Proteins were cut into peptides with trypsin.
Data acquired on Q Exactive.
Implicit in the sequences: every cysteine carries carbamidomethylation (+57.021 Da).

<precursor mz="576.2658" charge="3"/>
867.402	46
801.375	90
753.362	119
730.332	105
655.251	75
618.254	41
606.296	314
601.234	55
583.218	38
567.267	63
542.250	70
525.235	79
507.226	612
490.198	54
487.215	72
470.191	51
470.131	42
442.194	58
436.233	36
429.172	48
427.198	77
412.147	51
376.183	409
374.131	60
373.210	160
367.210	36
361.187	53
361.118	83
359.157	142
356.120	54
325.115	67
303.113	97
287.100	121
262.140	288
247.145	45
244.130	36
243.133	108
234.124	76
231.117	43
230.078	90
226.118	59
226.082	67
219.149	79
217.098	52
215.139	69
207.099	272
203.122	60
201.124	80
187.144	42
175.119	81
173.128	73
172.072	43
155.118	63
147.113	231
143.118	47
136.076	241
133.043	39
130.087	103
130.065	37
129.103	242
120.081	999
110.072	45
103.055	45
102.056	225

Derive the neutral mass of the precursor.
That works out to 1725.776 Da: (m/z − 1.00728) × 3.

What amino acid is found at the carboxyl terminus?
Lysine, symbol K.

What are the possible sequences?
- LSDNGMLENFVMNDK, 0.99

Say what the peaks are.
147.11 y1 | 262.14 y2 | 376.18 y3 | 507.23 y4 | 606.30 y5 | 753.36 y6 | 867.40 y7 | 201.12 b2 | 487.22 b5 | 618.25 b6 | 129.10 y1-H2O | 130.09 y1-NH3 | 244.13 y2-H2O | 359.16 y3-NH3 | 490.20 y4-NH3 | 470.19 b5-NH3 | 601.23 b6-NH3 | 173.13 a2 | 172.07 int(NG) | 203.12 int(VM-CO) | 215.14 int(LE-CO) | 219.15 int(FV-CO) | 230.08 int(DN) | 231.12 int(VM) | 243.13 int(LE) | 247.15 int(FV) | 287.10 int(DNG) | 303.11 int(NGM) | 361.12 int(MND) | 361.19 int(NFV) | 374.13 int(SDNG) | 102.06 imm E | 120.08 imm F